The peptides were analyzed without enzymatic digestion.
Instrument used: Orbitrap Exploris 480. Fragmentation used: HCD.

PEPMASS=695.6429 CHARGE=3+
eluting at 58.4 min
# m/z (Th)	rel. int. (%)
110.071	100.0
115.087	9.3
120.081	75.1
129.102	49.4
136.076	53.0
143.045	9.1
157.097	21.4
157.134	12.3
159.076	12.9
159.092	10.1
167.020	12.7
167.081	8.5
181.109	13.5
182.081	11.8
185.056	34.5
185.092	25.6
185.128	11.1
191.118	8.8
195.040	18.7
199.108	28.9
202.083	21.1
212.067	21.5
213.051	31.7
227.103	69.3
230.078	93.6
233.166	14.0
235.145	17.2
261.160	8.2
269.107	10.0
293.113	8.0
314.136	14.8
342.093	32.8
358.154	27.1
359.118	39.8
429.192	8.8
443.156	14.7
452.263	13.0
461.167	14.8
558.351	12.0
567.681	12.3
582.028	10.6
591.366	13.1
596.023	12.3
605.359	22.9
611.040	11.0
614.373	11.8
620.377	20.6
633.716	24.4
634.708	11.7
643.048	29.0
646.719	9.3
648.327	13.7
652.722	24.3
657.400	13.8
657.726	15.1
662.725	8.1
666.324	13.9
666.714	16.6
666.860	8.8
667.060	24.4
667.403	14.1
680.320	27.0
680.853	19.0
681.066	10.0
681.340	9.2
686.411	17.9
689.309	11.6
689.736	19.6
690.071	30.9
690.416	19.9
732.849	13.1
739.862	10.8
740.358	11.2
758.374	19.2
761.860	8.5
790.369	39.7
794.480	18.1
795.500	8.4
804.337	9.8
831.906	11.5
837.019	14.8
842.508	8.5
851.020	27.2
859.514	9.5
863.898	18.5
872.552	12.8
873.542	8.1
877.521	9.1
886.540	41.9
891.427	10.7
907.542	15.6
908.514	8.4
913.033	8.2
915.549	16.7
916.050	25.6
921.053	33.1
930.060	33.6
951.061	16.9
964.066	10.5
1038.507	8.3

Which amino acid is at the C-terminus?
Residue: alanine (A).

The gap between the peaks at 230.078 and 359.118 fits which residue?
The match is glutamate (E): gap 129.040, residue mass 129.043.

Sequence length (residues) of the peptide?
18 amino acid residues.

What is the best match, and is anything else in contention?
DNEFGYSNRVVDLM[Oxidation]AHMA 99%

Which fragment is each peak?
110.071 (imm(H)), 120.081 (imm(F)), 136.076 (imm(Y)), 202.083 (a2), 212.067 (b2-H2O), 213.051 (b2-NH3), 230.078 (b2), 342.093 (b3-NH3), 358.154 (y3), 359.118 (b3), 429.192 (y4), 648.327 (y12-CH4SO++), 680.320 (y12++), 689.309 (y6), 758.374 (y14-CH4SO++), 761.860 (y13++), 790.369 (y14++), 804.337 (y7), 831.906 (y15-CH4SO++), 863.898 (y15++)

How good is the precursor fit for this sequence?
The calculated m/z is 695.6437, so the error is -1.1 ppm.

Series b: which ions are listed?
b2 and b3.

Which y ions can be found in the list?
y3, y4, y6, y7, y12, y13, y14 and y15.